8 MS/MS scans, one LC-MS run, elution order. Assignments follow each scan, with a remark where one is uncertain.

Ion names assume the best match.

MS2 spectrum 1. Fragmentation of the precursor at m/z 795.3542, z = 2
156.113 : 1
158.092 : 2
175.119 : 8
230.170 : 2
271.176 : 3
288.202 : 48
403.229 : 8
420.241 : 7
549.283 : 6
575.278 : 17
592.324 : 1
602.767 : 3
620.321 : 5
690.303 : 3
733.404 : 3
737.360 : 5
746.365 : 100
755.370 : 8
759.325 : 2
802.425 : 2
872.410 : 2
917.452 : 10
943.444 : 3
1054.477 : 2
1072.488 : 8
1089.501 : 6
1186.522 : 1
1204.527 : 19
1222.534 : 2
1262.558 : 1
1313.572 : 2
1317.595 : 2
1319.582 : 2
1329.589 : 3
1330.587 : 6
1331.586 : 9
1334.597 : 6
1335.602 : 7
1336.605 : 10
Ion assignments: 175.12 is y1, 288.20 is y2, 403.23 is y3, 575.28 is y5, 690.30 is y6, 420.24 is b1, 549.28 is b2, 620.32 is b3, 733.40 is b4, 158.09 is y1-NH3, 271.18 is y2-NH3, 759.33 is y7-H3PO4, 872.41 is y8-H3PO4, 943.44 is y9-H3PO4, 1072.49 is y10-H3PO4, 802.43 is b5-H3PO4, 917.45 is b6-H3PO4, 1089.50 is b8-H3PO4, 1204.53 is b9-H3PO4, 592.32 is a3, 746.37 is parent-H3PO4²⁺
Leading candidate: [TMTpro]-DEALS[Phospho]DGDDLR
Posterior probability: 0.99
Runners-up: nothing close
Formula: C55[13C]7H102N15[15N]2O29P
Error: -0.3 ppm
Protein: DNA repair protein complementing XP-C cells (XPC, Q01831)
Organism: Homo sapiens
Order not shown by the fragments: G7-D8

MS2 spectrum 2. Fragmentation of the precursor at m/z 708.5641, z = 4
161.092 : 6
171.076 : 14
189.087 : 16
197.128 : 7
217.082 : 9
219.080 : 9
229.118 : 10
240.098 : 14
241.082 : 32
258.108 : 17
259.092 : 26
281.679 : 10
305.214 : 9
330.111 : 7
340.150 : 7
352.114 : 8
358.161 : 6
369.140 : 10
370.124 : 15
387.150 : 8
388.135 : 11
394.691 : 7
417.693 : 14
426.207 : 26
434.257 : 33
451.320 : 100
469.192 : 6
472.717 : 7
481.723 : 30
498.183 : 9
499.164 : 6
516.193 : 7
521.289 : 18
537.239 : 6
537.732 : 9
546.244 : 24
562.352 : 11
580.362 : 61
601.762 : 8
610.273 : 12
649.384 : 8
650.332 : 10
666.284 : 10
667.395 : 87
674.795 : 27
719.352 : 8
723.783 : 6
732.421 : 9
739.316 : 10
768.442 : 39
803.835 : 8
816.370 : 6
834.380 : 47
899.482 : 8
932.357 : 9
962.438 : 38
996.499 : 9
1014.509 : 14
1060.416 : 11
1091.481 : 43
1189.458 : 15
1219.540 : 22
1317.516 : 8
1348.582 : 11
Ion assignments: 451.32 is y1, 580.36 is y2, 667.40 is y3, 768.44 is y4, 899.48 is y5, 1014.51 is y6, 434.26 is b1, 521.29 is b2, 650.33 is b3, 932.36 is b5, 1060.42 is b6, 1189.46 is b7, 1317.52 is b8, 562.35 is y2-H2O, 281.68 is y2-H2O²⁺, 649.38 is y3-H2O, 996.50 is y6-H2O, 719.35 is b4-H3PO4, 834.38 is b5-H3PO4, 962.44 is b6-H3PO4, 1091.48 is b7-H3PO4, 1219.54 is b8-H3PO4, 1348.58 is b9-H3PO4, 161.09 is int. TS-CO, 171.08 is int. TS-H2O, 189.09 is int. TS, 217.08 is int. SE, 229.12 is int. ID, 240.10 is int. QE-H2O, 241.08 is int. EE-H2O, 258.11 is int. QE, 259.09 is int. EE, 340.15 is int. EID-H2O, 358.16 is int. EID, 369.14 is int. EQE-H2O, 370.12 is int. EEE-H2O, 387.15 is int. EQE, 388.14 is int. EEE, 516.19 is int. EQEE, 305.21 is cleaved tag
Leading candidate: [TMTpro]-ESES[Phospho]DQEQEEEIDMTSEK[TMTpro]
Posterior probability: 0.99
Runners-up: nothing close
Formula: C99[13C]14H182N23[15N]4O52PS
Error: +1.3 ppm
Protein: Ankyrin-2 (ANK2, Q01484)
Organism: Homo sapiens
Order not shown by the fragments: S4-D5, E9-I12

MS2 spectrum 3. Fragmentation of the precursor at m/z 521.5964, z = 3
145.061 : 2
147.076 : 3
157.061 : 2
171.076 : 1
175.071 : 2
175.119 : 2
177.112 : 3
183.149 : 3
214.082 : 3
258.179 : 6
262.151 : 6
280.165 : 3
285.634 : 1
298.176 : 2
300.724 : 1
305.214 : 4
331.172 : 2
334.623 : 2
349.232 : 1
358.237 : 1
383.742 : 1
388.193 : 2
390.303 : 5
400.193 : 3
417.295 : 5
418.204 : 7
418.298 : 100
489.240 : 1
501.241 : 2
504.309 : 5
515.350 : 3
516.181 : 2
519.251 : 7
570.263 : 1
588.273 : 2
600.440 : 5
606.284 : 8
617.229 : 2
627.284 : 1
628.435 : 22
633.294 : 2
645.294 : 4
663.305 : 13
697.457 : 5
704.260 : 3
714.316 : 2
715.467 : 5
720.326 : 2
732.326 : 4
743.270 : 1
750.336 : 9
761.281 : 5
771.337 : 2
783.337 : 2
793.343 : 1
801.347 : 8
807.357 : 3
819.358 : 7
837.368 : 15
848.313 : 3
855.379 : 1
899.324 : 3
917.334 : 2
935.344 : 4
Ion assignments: 175.12 is y1, 262.15 is y2, 516.18 is y4, 617.23 is y5, 704.26 is y6, 761.28 is y7, 848.31 is y8, 935.34 is y9, 418.30 is b1, 515.35 is b2, 628.44 is b3, 715.47 is b4, 331.17 is y3-H3PO4, 418.20 is y4-H3PO4, 519.25 is y5-H3PO4, 606.28 is y6-H3PO4, 663.31 is y7-H3PO4, 743.27 is y7-H2O, 750.34 is y8-H3PO4, 837.37 is y9-H3PO4, 917.33 is y9-H2O, 697.46 is b4-H2O, 390.30 is a1, 600.44 is a3, 145.06 is int. SG, 147.08 is int. SS-CO, 157.06 is int. SS-H2O, 175.07 is int. SS, 280.17 is int. PIS-H2O, 298.18 is int. PIS, 305.21 is cleaved tag
Leading candidate: [TMTpro]-LPISSGSTSS[Phospho]SR
Posterior probability: 0.70
Runners-up: [TMTpro]-LPISSGSTS[Phospho]SSR [0.20]; [TMTpro]-LPISSGSTSSS[Phospho]R [0.10]
Protein: Adhesion G-protein coupled receptor G1 (ADGRG1, Q9Y653)
Organism: Homo sapiens

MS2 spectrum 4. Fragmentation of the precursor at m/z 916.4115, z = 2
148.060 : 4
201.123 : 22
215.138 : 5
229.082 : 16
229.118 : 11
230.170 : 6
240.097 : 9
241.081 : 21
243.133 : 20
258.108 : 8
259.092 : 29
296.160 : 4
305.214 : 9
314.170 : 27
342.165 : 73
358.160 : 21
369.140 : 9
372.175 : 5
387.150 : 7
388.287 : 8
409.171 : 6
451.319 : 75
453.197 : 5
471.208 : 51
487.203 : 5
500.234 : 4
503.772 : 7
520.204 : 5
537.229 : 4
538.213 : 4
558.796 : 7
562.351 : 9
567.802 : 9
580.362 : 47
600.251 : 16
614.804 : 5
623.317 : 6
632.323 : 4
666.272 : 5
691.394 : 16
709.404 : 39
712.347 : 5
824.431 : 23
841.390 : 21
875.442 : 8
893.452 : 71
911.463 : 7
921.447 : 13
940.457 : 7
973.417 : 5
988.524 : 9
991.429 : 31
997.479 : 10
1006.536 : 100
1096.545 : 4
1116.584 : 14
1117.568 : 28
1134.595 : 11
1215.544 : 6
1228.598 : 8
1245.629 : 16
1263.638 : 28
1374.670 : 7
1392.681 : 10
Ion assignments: 451.32 is y1, 580.36 is y2, 709.40 is y3, 824.43 is y4, 991.43 is y5, 229.08 is b2, 342.17 is b3, 471.21 is b4, 600.25 is b5, 841.39 is b7, 562.35 is y2-H2O, 691.39 is y3-H2O, 893.45 is y5-H3PO4, 973.42 is y5-H2O, 1006.54 is y6-H3PO4, 503.77 is y6-H3PO4²⁺, 1134.60 is y7-H3PO4, 1215.54 is y7-NH3, 567.80 is y7-H3PO4²⁺, 1263.64 is y8-H3PO4, 632.32 is y8-H3PO4²⁺, 1392.68 is y9-H3PO4, 453.20 is b4-H2O, 314.17 is a3, 201.12 is int. DL-CO, 215.14 is int. LE-CO, 229.12 is int. DL, 240.10 is int. EQ-H2O, 241.08 is int. EE-H2O, 243.13 is int. LE, 258.11 is int. EQ, 259.09 is int. EE, 358.16 is int. DLE, 369.14 is int. EEQ-H2O, 372.18 is int. LEE, 387.15 is int. EEQ, 487.20 is int. DLEE, 500.23 is int. LEEQ, 305.21 is cleaved tag
Leading candidate: [Acetyl]-ADLEEQLS[Phospho]DEEK[TMTpro]
Posterior probability: 0.99
Runners-up: nothing close
Formula: C67[13C]7H120N15[15N]2O34P
Error: -0.7 ppm
Protein: F-actin-capping protein subunit alpha-2 (CAPZA2, P47755)
Organism: Homo sapiens
Order not shown by the fragments: A1-D2, Q6-L7

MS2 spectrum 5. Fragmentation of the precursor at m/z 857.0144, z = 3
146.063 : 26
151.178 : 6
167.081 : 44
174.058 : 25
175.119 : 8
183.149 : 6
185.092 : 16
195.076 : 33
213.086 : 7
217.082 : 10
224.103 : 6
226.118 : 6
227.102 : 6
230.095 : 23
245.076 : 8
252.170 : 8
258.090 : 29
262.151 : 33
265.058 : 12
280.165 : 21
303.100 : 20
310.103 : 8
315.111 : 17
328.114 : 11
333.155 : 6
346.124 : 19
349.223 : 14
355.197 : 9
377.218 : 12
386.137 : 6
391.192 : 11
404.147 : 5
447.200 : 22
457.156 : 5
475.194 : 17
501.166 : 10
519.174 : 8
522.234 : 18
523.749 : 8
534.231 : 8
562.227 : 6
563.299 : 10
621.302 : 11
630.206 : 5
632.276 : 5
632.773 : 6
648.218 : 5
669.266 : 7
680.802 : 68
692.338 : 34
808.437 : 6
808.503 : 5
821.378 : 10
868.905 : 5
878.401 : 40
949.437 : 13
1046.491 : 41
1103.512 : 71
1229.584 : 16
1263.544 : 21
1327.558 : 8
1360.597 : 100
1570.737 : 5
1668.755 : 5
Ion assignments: 175.12 is y1, 262.15 is y2, 391.19 is y3, 522.23 is y4, 621.30 is y5, 692.34 is y6, 821.38 is y7, 878.40 is y8, 949.44 is y9, 1046.49 is y10, 523.75 is y10²⁺, 1103.51 is y11, 1263.54 is y12, 632.28 is y12²⁺, 1360.60 is y13, 680.80 is y13²⁺, 1570.74 is y15, 174.06 is b1, 303.10 is b2, 404.15 is b3, 519.17 is b4, 648.22 is b5, 868.91 is y17-H3PO4²⁺, 386.14 is b3-H2O, 501.17 is b4-H2O, 630.21 is b5-H2O, 146.06 is a1, 167.08 is int. SP-H2O, 185.09 is int. SP, 217.08 is int. TD, 226.12 is int. GPA, 230.10 is int. PC[Carbamidomethyl]-CO, 245.08 is int. DE, 258.09 is int. PC[Carbamidomethyl], 265.06 is int. PS[Phospho], 315.11 is int. PC[Carbamidomethyl]G, 328.11 is int. ETD-H2O, 346.12 is int. ETD, 475.19 is int. PS[Phospho]PL, 632.77 is y12²⁺ iso1
Leading candidate: [Acetyl]-METDESPS[Phospho]PLPC[Carbamidomethyl]GPAGEAVMESR
Posterior probability: 0.80
Runners-up: [Acetyl]-METDES[Phospho]PSPLPC[Carbamidomethyl]GPAGEAVMESR [0.15]
Protein: Microprocessor complex subunit DGCR8 (DGCR8, Q8WYQ5)
Organism: Homo sapiens

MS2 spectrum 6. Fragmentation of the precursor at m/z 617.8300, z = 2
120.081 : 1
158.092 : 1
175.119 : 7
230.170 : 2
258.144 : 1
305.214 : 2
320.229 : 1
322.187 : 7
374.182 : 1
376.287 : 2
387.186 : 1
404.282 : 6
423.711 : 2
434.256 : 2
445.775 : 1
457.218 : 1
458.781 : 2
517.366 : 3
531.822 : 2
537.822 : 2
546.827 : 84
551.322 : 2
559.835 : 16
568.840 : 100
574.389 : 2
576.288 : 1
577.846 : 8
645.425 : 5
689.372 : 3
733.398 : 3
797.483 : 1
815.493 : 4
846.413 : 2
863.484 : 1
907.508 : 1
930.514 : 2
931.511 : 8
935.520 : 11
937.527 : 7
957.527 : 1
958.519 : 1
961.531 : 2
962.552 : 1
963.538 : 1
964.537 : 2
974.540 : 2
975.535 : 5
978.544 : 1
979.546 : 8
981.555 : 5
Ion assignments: 175.12 is y1, 322.19 is y2, 404.28 is b1, 517.37 is b2, 574.39 is b3, 645.43 is b4, 158.09 is y1-NH3, 733.40 is y7-H3PO4, 815.49 is b6-H3PO4, 376.29 is a1, 568.84 is parent-H3PO4²⁺, 120.08 is Imm-F, 305.21 is cleaved tag
Leading candidate: [TMTpro]-VLGATS[Phospho]FR
Posterior probability: 0.80
Runners-up: [TMTpro]-VLGAT[Phospho]SFR [0.20]
Protein: Protein Shroom3 (SHROOM3, Q8TF72)
Organism: Homo sapiens

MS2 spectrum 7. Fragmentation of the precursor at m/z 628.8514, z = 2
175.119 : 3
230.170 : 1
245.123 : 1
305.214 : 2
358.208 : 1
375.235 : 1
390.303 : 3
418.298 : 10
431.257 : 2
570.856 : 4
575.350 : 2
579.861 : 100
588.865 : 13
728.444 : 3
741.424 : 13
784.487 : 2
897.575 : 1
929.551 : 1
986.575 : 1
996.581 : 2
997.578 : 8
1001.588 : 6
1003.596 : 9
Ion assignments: 175.12 is y1, 375.24 is y3, 575.35 is y5, 418.30 is b1, 245.12 is y2-NH3, 358.21 is y3-NH3, 741.42 is y7-H3PO4, 784.49 is b5-H3PO4, 897.58 is b6-H3PO4, 390.30 is a1, 579.86 is parent-H3PO4²⁺, 305.21 is cleaved tag
Leading candidate: [TMTpro]-IPS[Phospho]TVLSR
Posterior probability: 0.98
Runners-up: nothing close
Formula: C46[13C]7H95N12[15N]2O18P
Error: +1.6 ppm
Protein: Lysophosphatidic acid receptor 3 (LPAR3, Q9UBY5)
Organism: Homo sapiens
Order not shown by the fragments: P2-S3, T4-V5, L6-S7

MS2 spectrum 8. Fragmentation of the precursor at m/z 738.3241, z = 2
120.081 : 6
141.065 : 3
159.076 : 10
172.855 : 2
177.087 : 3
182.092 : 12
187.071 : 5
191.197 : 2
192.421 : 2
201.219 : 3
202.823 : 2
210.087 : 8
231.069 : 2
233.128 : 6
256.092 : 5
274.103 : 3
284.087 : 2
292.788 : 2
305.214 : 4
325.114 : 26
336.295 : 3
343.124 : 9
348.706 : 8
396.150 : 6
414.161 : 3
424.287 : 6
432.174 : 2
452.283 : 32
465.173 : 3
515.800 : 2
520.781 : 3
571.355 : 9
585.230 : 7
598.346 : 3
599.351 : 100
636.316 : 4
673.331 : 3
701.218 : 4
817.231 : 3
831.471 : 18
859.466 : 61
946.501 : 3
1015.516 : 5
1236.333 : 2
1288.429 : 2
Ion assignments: 177.09 is y2, 452.28 is b1, 599.35 is b2, 859.47 is b4, 946.50 is b5, 159.08 is y2-H2O, 274.10 is y3-H2O, 432.17 is y5-H3PO4, 1015.52 is b6-H3PO4, 424.29 is a1, 571.36 is a2, 831.47 is a4, 187.07 is int. AD, 701.22 is int. PYSS[Phospho]AD, 120.08 is Imm-F, 305.21 is cleaved tag
Leading candidate: [TMTpro]-FFPYSS[Phospho]ADAS
Posterior probability: 0.90
Runners-up: [TMTpro]-FFPYSSADAS[Phospho] [0.05]
Formula: C59[13C]7H92N11[15N]2O23P
Error: -0.4 ppm
Protein: Serine/threonine-protein kinase 10 (STK10, O94804)
Organism: Homo sapiens
Order not shown by the fragments: P3-Y4, S6-D8, A9-S10

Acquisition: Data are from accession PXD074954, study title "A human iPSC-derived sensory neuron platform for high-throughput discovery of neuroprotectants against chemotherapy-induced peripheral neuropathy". This sample is of Homo sapiens origin. Recorded for this sample: run type: fraction series; extract: Fe-NTA phosphopeptide enrichment; fraction: 5. Proteolytic enzyme: trypsin. Spectra from Orbitrap Ascend, fragmentation method HCD.